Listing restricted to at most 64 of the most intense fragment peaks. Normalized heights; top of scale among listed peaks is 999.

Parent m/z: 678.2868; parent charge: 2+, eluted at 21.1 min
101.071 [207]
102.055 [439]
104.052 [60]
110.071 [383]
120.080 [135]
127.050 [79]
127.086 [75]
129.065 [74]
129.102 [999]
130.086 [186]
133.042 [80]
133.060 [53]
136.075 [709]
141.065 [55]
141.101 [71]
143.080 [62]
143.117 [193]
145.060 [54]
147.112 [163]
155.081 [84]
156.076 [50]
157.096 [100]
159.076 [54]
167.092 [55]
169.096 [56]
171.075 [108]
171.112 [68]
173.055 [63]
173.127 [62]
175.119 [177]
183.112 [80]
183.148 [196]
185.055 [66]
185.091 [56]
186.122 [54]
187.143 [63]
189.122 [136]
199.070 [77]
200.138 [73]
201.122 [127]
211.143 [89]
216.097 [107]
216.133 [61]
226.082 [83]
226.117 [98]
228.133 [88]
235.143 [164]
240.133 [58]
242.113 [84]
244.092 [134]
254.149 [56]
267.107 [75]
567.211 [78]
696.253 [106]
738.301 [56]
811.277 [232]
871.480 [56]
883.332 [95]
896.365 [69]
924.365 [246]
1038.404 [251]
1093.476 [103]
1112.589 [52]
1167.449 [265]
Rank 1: DGEQHEDLNEVA (prob. 99%)
Modified residues: none | Elemental formula: C54H82N16O25 | Monoisotopic mass: 1354.5637 Da | Matched intensity: 30% | Source protein: Apoptosis-inducing factor 1, mitochondrial (AIFM1, O95831) | Species: Homo sapiens | Order not shown by the fragments: D1-G2, E3-H5, V11-A12
What each peak is:
y2 189.122
b2 173.055
b5 567.211
b6 696.253
b7 811.277
b8 924.365
b9 1038.404
b10 1167.449
y2-H2O 171.112
a2 145.060
a8 896.365
imm. Q 101.071
imm. E 102.055
imm. H 110.071

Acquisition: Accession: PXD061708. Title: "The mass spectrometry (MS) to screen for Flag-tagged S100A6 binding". The sample comes from Homo sapiens. Recorded for this sample: strain: HEK-293T; material: cell lysate; treatment: anti-Flag pull-down of Flag-S100A6; genotype: overexpression of Flag-S100A6; extract: anti-Flag immunoprecipitate, SDS-PAGE gel band. The peptides result from digestion with trypsin. The instrument was Q Exactive, and the fragmentation method was HCD.